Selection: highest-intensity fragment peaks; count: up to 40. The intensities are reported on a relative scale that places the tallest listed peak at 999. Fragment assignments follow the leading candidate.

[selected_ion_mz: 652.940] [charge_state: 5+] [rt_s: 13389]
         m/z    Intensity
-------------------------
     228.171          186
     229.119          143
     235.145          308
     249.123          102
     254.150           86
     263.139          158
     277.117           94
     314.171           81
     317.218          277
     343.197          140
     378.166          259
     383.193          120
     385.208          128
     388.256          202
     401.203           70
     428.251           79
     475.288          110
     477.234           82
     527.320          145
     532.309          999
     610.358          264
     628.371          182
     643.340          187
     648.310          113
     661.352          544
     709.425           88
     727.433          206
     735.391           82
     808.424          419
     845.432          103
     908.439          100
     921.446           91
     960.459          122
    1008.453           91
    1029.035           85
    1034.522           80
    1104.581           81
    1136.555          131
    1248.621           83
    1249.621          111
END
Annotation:
228.17 b2
229.12 internal DL
235.15 internal VY-CO
249.12 internal Q(deam)F-CO
263.14 internal VY
277.12 internal Q(deam)F
314.17 internal VDV
317.22 y3
343.20 b3
378.17 internal YVD
388.26 y4
401.20 internal DLAT
428.25 internal KDLA
475.29 y5
477.23 internal VYVD
527.32 b5
532.31 y6
610.36 b6-H2O
628.37 b6
643.34 y7-H2O
661.35 y7
709.43 b7-H2O
727.43 b7
808.42 y8
845.43 y23(3+)
1104.58 b10
1136.56 y21(2+)
ID: VKDLATVYVDVLKDSGRDYVSQ(deam)FEGSALGK (60%) / VKDLATVYVDVLKDSGRDYVSQFEGSALGK picked at isotope +1 (30%)
From protein: Apolipoprotein A-I (APOA1, P02647) | Protein's organism: Homo sapiens | Measured neutral mass: 3259.664 Da

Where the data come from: organism=Homo sapiens. The sample: material: colon mucosa biopsy (sigmoid); clinical group: ulcerative colitis (non-inflamed tissue); method: nanoLC C18, Q Exactive Plus, positive DDA, label-free. Proteolysis was carried out with trypsin. Acquired with HCD fragmentation.